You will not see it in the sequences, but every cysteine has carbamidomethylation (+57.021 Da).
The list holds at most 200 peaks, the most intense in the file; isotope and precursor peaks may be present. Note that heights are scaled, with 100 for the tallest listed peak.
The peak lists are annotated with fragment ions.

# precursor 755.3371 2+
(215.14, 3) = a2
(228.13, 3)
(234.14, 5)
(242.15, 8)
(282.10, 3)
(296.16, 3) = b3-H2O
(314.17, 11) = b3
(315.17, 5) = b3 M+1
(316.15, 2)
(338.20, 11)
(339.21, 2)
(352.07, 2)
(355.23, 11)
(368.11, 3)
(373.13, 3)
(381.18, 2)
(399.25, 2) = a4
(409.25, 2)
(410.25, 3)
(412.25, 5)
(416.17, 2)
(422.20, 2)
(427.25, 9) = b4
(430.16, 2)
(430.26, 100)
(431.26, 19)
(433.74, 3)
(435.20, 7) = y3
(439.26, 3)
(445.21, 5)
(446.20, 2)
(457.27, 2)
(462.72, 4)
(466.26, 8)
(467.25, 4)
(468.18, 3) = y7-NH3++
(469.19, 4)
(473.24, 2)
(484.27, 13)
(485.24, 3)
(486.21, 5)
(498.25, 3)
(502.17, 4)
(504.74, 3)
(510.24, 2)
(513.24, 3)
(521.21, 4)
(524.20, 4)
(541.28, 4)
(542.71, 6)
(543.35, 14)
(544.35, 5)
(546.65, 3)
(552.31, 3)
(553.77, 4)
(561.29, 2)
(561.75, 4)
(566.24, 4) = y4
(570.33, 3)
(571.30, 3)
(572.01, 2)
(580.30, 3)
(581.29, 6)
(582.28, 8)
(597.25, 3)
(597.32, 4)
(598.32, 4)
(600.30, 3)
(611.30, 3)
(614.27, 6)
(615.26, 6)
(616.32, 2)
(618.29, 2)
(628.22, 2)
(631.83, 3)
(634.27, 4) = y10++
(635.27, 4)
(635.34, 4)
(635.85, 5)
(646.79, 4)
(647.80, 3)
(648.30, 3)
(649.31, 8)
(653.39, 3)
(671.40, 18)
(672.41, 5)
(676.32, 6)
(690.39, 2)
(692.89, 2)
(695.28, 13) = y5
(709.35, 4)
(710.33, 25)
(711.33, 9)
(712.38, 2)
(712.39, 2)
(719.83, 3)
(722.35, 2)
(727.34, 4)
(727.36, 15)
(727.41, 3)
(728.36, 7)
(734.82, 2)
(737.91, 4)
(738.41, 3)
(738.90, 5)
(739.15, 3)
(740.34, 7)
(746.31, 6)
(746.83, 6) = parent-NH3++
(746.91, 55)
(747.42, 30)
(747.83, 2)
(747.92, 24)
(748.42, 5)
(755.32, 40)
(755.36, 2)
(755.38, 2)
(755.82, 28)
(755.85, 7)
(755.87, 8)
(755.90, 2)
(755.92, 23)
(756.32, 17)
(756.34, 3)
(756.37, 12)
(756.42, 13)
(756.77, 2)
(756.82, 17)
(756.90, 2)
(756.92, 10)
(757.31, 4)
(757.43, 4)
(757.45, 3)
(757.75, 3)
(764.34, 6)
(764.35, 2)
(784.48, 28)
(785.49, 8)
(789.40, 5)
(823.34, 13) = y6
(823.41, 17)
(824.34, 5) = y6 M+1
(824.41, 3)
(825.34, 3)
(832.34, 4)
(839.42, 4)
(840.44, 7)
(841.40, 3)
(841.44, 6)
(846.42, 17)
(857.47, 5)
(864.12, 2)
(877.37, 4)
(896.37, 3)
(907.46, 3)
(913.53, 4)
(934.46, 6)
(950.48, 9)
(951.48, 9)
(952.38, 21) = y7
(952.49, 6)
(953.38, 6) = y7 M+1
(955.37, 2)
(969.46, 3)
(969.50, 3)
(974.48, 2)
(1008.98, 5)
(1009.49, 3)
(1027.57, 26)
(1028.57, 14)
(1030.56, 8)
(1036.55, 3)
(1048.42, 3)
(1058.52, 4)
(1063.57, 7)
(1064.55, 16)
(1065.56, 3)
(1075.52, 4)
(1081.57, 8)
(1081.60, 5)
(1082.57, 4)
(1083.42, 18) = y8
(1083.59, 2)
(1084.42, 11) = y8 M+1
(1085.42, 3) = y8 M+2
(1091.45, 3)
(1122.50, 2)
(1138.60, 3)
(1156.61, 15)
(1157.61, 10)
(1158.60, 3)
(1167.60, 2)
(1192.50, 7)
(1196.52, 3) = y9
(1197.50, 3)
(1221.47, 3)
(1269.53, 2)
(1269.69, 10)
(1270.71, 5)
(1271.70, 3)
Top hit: ELALMEQEMMER (prob. 90%)
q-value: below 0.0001 | Observed mass: 1508.660 Da
Likely also present: QILENELQIPVSK, charge 2, m/z 755.92; its peaks: 234.14: y2 | 242.15: b2 | 355.23: b3 | 430.26: y4 | 543.35: y5 | 598.32: b5 | 671.40: y6 | 727.36: b6 | 784.48: y7 | 840.44: b7 | 913.53: y8 | 1027.57: y9 | 1081.57: b9 | 1156.61: y10 | 1269.69: y11

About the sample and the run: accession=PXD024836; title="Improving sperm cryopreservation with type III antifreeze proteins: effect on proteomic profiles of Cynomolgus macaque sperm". Experimental condition: organism: Macaca fascicularis; material: sperm. Digestion protease: trypsin. Acquisition instrument: timsTOF Pro.